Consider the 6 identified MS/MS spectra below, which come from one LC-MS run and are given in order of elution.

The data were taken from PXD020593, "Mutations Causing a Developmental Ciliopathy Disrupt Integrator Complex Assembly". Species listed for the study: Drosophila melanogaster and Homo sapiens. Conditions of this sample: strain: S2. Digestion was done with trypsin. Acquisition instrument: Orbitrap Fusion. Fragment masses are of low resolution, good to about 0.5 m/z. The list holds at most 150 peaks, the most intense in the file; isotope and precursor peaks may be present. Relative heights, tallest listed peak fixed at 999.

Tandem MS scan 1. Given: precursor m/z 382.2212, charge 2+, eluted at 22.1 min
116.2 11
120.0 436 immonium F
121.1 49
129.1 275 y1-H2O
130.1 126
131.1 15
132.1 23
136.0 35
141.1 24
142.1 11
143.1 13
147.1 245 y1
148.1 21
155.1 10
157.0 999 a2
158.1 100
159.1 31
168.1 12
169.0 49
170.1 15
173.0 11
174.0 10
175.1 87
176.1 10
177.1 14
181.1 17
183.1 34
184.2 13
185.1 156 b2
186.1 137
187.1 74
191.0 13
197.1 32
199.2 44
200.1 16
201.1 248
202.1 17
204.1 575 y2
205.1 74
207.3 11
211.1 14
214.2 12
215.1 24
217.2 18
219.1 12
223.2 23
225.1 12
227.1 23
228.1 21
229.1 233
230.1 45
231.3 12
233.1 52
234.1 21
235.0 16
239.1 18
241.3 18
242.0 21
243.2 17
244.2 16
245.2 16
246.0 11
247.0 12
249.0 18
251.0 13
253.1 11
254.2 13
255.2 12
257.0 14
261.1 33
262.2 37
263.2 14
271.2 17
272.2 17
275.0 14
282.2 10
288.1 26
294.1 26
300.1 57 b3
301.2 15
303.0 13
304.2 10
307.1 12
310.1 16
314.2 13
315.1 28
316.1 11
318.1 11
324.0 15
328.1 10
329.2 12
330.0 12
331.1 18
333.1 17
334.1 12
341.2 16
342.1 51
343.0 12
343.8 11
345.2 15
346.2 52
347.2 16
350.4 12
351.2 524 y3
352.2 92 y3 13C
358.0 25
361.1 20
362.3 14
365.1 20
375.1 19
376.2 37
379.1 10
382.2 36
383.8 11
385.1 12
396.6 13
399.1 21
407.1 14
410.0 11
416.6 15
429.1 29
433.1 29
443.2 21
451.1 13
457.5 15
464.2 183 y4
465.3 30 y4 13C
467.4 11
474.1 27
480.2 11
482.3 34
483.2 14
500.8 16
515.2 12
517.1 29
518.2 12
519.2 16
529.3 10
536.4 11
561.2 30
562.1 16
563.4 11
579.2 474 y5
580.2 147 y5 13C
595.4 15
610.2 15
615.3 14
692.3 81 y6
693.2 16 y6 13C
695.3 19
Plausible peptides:
1. ALDLFGK, probability 99%
Calculated mass: 762.4276 Da
Share of listed intensity explained: 55%
Protein: Regulatory protein zeste (prod, Q7JNE1)

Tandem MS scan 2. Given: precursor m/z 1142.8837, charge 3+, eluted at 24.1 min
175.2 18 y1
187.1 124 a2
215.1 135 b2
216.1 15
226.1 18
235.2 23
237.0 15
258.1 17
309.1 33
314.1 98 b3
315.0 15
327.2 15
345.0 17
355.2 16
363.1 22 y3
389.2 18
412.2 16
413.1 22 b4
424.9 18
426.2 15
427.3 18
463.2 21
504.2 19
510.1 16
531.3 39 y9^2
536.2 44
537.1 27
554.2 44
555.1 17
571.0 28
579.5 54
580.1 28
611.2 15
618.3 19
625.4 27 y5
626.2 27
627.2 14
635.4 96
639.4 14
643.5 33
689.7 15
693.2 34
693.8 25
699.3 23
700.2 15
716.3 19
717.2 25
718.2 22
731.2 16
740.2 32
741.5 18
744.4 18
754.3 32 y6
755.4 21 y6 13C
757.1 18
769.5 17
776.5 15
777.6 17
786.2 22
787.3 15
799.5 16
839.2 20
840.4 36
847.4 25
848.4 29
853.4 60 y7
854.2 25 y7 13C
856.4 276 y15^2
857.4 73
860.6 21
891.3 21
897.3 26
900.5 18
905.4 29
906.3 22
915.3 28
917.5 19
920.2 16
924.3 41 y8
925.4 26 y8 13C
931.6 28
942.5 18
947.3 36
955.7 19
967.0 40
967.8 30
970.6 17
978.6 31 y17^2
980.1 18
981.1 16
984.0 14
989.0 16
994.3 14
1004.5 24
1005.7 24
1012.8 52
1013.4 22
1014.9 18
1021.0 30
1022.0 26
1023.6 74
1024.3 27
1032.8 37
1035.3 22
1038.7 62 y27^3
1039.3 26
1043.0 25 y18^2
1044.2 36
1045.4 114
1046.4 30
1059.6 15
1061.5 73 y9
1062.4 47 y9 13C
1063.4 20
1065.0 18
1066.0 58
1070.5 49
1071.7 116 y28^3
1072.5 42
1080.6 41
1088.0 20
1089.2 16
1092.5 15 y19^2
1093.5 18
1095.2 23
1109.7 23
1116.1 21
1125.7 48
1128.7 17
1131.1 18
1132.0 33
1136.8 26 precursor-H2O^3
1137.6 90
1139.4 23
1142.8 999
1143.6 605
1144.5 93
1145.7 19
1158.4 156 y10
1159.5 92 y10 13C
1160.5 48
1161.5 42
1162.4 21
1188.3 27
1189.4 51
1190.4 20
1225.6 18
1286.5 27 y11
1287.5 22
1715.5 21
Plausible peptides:
1. TIVVDNTSFEHVEEDPQTVQPHAVEYVTSR, probability 99%
Calculated mass: 3425.6375 Da
Share of listed intensity explained: 25%
Protein: Regulatory protein zeste (prod, Q7JNE1)

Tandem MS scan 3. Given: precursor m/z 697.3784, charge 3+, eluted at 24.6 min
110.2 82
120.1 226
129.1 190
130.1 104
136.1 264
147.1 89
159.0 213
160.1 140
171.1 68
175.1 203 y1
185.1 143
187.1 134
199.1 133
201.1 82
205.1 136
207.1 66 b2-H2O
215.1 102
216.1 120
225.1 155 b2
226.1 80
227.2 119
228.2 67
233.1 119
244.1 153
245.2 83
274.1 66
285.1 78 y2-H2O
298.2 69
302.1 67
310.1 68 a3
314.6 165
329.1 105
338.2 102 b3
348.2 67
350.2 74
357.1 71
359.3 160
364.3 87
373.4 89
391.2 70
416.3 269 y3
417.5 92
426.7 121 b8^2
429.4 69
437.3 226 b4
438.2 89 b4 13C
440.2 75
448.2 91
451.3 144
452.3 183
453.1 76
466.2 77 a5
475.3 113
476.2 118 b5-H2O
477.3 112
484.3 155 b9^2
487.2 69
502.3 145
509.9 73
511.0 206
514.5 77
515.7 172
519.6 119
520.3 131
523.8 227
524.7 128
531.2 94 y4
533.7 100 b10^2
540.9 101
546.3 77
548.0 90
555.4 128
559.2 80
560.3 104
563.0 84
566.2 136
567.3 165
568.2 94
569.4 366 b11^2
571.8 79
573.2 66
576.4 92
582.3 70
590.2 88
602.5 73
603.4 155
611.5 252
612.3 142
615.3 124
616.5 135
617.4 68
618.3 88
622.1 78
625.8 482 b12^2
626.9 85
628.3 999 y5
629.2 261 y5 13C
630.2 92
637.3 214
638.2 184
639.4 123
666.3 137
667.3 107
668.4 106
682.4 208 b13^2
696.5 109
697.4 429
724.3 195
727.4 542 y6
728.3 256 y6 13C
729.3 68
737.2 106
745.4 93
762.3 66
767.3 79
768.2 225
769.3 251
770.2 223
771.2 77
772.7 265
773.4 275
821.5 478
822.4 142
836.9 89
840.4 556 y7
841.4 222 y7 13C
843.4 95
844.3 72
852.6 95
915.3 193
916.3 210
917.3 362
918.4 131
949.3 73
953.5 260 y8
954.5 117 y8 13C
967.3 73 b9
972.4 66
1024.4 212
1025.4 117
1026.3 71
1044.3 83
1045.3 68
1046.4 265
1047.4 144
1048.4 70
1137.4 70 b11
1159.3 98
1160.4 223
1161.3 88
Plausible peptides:
1. HSLVGKDDDVALIVPDLQR, probability 99%
Calculated mass: 2089.1168 Da
Share of listed intensity explained: 29%
Protein: Ribosomal L1 domain-containing protein CG13096 (CG13096, Q9VLK2)

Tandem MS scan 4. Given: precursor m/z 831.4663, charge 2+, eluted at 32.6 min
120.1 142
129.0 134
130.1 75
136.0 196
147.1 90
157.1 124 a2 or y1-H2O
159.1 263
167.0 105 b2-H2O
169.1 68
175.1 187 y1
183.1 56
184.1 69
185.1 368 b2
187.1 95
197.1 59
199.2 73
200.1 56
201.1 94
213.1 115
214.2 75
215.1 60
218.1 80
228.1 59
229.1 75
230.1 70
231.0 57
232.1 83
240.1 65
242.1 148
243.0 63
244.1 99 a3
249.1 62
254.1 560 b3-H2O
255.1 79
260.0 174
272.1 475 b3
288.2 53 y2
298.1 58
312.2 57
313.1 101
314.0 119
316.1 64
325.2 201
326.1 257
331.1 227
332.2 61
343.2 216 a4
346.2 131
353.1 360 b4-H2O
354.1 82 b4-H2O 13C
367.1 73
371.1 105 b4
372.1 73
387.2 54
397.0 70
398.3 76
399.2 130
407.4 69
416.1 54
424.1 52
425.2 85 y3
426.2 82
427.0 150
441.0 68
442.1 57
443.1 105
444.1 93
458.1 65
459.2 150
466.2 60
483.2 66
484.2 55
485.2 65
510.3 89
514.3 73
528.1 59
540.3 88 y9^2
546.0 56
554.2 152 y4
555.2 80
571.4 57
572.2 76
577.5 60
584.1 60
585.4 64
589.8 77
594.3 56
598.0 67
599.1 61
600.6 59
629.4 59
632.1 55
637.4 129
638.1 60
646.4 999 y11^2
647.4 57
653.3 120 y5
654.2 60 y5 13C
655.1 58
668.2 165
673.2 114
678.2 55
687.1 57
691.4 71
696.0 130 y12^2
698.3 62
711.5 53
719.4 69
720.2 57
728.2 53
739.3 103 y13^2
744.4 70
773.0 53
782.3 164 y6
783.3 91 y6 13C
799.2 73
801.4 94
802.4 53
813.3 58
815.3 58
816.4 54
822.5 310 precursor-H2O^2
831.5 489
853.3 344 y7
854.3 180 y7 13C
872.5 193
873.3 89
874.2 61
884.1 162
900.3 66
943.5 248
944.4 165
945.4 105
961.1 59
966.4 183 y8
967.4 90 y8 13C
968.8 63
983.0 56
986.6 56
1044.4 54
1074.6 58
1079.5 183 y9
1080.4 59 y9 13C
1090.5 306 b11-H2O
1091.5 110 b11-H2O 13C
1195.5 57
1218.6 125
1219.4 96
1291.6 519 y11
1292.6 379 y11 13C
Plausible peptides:
1. LASVPDLLAEVEHLR, probability 99%
Calculated mass: 1660.9148 Da
Share of listed intensity explained: 41%
Protein: GM14169p (Mad1, Q95S25)

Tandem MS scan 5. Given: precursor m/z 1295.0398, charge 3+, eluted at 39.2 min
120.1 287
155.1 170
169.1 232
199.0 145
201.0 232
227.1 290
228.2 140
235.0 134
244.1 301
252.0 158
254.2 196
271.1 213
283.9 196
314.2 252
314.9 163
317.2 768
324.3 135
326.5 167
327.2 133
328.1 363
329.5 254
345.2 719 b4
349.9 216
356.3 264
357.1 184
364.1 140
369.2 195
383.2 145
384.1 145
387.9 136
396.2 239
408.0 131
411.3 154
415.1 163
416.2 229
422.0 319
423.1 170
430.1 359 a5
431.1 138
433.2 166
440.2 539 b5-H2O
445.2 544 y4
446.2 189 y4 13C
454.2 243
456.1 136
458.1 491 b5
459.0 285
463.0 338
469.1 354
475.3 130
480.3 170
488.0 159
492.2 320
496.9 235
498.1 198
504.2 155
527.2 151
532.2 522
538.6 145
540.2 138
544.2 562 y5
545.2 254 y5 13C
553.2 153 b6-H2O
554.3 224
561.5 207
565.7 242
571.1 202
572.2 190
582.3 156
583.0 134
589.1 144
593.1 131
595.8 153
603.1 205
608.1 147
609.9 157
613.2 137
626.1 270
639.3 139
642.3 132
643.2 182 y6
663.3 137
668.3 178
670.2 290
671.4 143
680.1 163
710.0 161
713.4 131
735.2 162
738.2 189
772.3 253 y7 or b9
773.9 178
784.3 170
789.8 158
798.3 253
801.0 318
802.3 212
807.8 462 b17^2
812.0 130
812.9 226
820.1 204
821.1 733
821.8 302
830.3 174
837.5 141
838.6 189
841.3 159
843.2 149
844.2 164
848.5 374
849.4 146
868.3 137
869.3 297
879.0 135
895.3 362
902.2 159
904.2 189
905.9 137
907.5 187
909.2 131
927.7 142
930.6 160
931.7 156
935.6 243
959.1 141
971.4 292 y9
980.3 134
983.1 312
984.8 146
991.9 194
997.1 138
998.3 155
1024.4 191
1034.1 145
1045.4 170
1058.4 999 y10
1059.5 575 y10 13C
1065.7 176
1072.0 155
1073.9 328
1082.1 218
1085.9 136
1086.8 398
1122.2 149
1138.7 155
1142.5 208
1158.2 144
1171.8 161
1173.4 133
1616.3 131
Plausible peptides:
1. STGVIIGGSTSSRPLVTVPATYVPEELISQAEVVLQGK, probability 90%
Calculated mass: 3882.0990 Da
Share of listed intensity explained: 19%

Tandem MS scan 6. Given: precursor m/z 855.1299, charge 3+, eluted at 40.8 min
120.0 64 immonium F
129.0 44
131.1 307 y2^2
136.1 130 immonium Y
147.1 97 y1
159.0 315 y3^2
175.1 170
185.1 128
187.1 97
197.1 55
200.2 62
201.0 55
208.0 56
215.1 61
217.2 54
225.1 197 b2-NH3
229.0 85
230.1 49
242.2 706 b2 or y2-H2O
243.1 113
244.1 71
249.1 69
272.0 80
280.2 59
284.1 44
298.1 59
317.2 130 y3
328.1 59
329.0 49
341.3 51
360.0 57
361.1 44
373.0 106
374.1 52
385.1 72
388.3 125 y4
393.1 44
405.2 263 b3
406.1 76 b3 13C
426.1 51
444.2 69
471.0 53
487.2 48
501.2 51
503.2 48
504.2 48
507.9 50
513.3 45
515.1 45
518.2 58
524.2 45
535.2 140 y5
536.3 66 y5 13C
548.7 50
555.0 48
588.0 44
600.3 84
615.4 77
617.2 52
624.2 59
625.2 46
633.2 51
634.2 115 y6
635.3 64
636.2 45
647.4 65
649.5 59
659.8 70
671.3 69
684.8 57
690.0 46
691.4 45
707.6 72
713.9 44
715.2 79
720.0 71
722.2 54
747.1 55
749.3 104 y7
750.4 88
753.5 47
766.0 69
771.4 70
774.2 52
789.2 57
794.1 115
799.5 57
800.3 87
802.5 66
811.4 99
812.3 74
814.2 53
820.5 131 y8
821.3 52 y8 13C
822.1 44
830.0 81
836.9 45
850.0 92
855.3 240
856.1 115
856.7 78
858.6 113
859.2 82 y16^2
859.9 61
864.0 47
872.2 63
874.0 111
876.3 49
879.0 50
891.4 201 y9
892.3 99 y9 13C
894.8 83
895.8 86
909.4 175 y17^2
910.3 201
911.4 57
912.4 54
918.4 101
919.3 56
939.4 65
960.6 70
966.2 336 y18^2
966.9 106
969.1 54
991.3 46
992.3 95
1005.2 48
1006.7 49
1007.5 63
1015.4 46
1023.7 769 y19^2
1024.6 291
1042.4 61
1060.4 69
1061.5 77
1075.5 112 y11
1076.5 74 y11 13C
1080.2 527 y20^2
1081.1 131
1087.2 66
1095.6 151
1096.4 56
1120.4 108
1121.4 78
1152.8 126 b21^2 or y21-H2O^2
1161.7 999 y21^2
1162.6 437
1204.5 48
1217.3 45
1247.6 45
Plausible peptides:
1. LQYLDLTENRLEALAADVFAGLK, probability 99%
Calculated mass: 2562.3694 Da
Share of listed intensity explained: 42%